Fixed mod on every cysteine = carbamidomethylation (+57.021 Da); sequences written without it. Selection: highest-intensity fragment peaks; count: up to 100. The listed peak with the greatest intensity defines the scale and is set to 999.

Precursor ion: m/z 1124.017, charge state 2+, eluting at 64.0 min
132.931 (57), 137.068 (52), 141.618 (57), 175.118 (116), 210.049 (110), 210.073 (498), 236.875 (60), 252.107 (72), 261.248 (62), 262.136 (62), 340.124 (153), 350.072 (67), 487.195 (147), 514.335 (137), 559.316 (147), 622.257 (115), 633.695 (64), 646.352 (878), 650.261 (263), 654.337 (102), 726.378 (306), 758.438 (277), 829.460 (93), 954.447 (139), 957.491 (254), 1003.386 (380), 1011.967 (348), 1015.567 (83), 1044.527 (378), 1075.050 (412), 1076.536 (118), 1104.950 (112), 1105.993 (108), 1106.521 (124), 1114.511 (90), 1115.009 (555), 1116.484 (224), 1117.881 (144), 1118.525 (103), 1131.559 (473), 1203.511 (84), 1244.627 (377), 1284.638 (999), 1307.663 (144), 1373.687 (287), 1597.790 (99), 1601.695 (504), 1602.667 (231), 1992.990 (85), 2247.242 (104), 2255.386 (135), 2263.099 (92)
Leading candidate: SHDFYSHELSSPVDSPSSLR (0.99)
Modified residues: none
Chemical formula: C97H143N27O35
Calculated monoisotopic mass: 2246.0240 Da
Bonds covered: 12 of 19
Order not fixed by the main ion series: S1-H2, S6-H7, P12-D14, P16-L19
Explained peaks: 175.118 = y1, 559.316 = y5, 646.352 = y6, 957.491 = y9, 1044.527 = y10, 1131.559 = y11, 1244.627 = y12, 1373.687 = y13, 1597.790 = y15, 954.447 = y17++, 1011.967 = y18++, 340.124 = b3, 487.195 = b4, 650.261 = b5, 1003.386 = b8, 1116.484 = b9, 1203.511 = b10, 1601.695 = b14, 622.257 = a5, 1115.009 = precursor-H2O++

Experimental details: Taxon: Homo sapiens. Sample conditions: material: cultured breast cancer cells. Protease used: trypsin. MS/MS fragmentation: HCD.